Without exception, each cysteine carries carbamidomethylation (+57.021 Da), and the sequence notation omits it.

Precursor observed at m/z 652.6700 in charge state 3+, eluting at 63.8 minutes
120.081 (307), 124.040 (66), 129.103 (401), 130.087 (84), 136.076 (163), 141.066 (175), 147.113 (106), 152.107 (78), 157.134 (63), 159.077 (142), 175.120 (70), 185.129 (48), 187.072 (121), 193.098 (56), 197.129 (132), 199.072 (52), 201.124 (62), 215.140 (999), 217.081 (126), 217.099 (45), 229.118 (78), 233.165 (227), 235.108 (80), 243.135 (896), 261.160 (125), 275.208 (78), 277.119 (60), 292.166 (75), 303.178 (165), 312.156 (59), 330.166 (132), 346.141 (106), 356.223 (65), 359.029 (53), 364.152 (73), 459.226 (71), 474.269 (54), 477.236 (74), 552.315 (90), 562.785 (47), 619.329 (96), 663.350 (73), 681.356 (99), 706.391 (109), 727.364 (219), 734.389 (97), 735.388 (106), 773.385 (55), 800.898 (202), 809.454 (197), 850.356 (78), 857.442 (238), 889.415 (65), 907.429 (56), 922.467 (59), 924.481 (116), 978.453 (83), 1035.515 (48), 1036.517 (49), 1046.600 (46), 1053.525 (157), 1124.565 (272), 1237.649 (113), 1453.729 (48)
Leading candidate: LELFSELAEDKENYKK
Conf.: 99%
Close rivals: none close
Mods: none
Calculated mass: 1954.9888 Da
Mass error: -0.3 ppm
Matched intensity: 75%
Cleavages seen: 12 of 15
Taxon: Homo sapiens
Measured neutral mass: 1954.988 Da
Marked peaks: 215.140 -> a2; 243.135 -> b2; 129.103 -> y1-H2O; 120.081 -> imm F; 1124.565 -> y9; 857.442 -> y14(2+); 233.165 -> int(LF-CO); 727.364 -> y12(2+); 800.898 -> y13(2+); 809.454 -> y6; 136.076 -> imm Y; 1053.525 -> y8; 330.166 -> int(SEL); 217.081 -> int(SE); 261.160 -> int(LF); 924.481 -> y7; 1237.649 -> y10; 346.141 -> int(FSE-H2O); 147.113 -> y1; 681.356 -> y5; 619.329 -> y10(2+); 552.315 -> y4; 130.087 -> y1-NH3; 235.108 -> int(FS); 275.208 -> y2; 292.166 -> int(YK); 477.236 -> int(ELFS); 364.152 -> int(FSE); 663.350 -> y5-H2O; 356.223 -> b3; 157.134 -> int(LA-CO); 312.156 -> int(SEL-H2O); 199.072 -> int(SE-H2O); 1036.517 -> y8-H2O 13C; 185.129 -> int(LA); 1453.729 -> y12; 1035.515 -> y8-H2O; 562.785 -> y9(2+); 217.099 -> int(FS-H2O)

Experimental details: Derived from Homo sapiens. Peptides were fragmented with HCD.